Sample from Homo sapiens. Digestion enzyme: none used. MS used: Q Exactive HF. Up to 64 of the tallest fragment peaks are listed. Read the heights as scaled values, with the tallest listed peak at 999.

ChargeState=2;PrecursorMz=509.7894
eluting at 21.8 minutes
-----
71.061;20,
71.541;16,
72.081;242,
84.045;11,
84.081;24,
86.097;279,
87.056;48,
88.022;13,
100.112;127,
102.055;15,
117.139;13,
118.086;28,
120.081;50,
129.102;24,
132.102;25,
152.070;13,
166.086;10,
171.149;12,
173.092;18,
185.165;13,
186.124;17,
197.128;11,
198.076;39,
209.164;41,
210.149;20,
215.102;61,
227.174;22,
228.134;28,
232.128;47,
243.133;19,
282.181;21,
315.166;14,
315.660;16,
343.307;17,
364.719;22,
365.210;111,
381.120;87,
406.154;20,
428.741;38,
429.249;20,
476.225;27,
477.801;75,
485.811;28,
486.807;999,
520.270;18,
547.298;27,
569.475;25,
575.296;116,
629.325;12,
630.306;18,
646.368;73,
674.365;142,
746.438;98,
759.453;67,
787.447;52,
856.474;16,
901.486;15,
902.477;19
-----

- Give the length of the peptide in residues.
  The peptide has 9 residues.

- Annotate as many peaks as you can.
  118.09 y1 +V | 232.13 y2 +N | 476.23 b4 | 575.30 b5 +V | 674.37 b6 +V | 787.45 b7 +L | 901.49 b8 +N | 215.10 y2-NH3 | 547.30 a5 | 646.37 a6 | 759.45 a7 | 72.08 immonium V | 86.10 immonium L/I | 87.06 immonium N

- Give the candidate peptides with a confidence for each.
  RTSMVVLNV - 95%

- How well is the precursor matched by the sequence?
  The error is +0.1 ppm, given a calculated m/z of 509.7893.

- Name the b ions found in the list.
  b4, b5, b6, b7 and b8.

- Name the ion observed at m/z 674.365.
  m/z 674.365 is b6: the first 6 residues (RTSMVV), charge 1+.